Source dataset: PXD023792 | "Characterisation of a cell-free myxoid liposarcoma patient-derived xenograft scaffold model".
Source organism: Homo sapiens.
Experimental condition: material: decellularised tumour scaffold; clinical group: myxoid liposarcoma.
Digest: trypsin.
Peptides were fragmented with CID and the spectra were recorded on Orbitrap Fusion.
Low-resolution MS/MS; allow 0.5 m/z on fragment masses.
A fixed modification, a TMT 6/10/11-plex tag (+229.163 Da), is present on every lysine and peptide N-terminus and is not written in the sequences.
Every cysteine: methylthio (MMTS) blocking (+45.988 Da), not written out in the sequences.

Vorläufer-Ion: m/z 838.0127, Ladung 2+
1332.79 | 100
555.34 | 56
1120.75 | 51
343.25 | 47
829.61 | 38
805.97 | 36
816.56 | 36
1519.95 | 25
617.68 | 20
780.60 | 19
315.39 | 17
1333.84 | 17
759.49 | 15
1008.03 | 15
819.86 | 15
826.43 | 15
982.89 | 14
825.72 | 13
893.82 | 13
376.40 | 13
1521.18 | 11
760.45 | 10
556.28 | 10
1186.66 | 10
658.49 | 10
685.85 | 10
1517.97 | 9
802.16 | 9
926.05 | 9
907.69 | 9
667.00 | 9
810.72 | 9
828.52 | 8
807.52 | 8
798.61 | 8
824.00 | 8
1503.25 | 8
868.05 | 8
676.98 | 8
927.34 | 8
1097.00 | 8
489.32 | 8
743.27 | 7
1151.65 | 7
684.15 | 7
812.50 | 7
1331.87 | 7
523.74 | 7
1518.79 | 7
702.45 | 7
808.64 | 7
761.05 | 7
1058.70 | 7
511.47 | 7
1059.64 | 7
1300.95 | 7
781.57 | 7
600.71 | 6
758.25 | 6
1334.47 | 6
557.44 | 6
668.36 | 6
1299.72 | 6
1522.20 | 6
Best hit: LPDINIYQLK
Confidence in the match: very high
Modified residues: only the fixed ones; Chemical formula: C73[13C]8H133N15[15N]2O20; Theoretical neutral mass: 1674.0122 Da; Precursor mass error: -0.8 ppm; Backbone bonds with an ion: 8 of 9; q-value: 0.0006; Source protein: Histone-lysine N-methyltransferase SMYD3 (SMYD3, Q9H7B4); Protein positions: 320-329; Neutral mass: 1674.011 Da; Order not fixed by the main ion series: P2-D3
What each peak is: 1332.79 = y9, 555.34 = b3, 1120.75 = y7, 343.25 = b1, 617.68 = y3, 780.60 = y4, 315.39 = a1, 1333.84 = y9 13C, 893.82 = y5, 376.40 = y1, 556.28 = b3 13C, 1186.66 = b8, 667.00 = y9++, 489.32 = y2, 1058.70 = b7, 781.57 = y4 13C, 668.36 = b4, 1299.72 = b9